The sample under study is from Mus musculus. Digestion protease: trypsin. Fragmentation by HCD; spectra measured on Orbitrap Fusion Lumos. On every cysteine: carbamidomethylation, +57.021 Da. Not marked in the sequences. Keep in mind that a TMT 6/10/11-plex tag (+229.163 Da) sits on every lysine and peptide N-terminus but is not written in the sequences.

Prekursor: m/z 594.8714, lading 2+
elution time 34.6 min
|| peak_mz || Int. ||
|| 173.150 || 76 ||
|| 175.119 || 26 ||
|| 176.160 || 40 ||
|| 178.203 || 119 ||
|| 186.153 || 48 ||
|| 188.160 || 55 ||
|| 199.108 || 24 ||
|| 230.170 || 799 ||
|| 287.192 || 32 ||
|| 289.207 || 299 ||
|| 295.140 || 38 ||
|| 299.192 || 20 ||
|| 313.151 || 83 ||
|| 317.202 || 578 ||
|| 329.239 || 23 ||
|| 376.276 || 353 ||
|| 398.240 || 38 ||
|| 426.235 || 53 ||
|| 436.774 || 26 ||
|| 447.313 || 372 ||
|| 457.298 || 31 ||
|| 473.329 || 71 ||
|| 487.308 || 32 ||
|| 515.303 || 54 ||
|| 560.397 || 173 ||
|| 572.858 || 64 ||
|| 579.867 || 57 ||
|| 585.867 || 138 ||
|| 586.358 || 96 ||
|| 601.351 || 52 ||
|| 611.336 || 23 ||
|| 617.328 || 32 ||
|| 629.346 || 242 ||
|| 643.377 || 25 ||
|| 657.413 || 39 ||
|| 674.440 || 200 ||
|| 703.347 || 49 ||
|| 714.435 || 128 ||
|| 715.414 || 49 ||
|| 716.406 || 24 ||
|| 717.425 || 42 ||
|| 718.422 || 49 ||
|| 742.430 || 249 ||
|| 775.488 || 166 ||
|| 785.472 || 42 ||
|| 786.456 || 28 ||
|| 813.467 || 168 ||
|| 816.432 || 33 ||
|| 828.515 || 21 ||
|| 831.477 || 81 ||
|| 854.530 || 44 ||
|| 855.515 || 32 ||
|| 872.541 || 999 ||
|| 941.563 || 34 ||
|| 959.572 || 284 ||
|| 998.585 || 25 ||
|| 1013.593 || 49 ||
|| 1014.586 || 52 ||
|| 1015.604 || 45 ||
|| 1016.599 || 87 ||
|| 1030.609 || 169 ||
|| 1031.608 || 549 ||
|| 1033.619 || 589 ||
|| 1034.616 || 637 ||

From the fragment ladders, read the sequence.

From precursor m/z 594.8714 and charge 2+, the neutral mass comes to 1187.728 Da.

For the y series, read from the C-terminus and start from water plus a proton (19.018):
y1 376.276: +357.258 = K(+229.16)
y2 447.313: +71.037 = A
y3 560.397: +113.084 = L/I
y4 674.440: +114.043 = N
y5 775.488: +101.048 = T
y6 872.541: +97.053 = P
Step from the final y ion to the whole peptide (MH+): 316.19 = S with the terminal +229.16

b ions read from the N-terminal end; the starting point is a proton (1.007):
b1 317.202: +316.195 = S with the terminal +229.16
b3 515.303: +198.101 = a mass that would fit P + T
b4 629.346: +114.043 = N
b5 742.430: +113.084 = L/I
b6 813.467: +71.037 = A
MH+ less water exceeds the last b ion by 357.26, corresponding to K(+229.16)

Matched to SPTNLAK, 1187.728 Da calc. Caveat: nothing in these steps tells L from I.

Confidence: 0.99
Ion assignments: y1 +K (376.276); y2 +A (447.313); y3 +L (560.397); y4 +N (674.440); y5 +T (775.488); y6 +P (872.541); y6^2+ (436.774); b1 +S (317.202); b3 +PT (515.303); b4 +N (629.346); b5 +L (742.430); b6 +A (813.467); y4-NH3 (657.413); y6-H2O (854.530); y6-NH3 (855.515); b4-H2O (611.336); a1 (289.207); a3 (487.308); a4 (601.351); a5 (714.435); a6 (785.472); precursor-H2O^2+ (585.867); precursor-NH3^2+ (586.358); internal-PT (199.108); internal-PTN-H2O (295.140); internal-PTN (313.151); internal-PTNL (426.235); tag ion (230.170)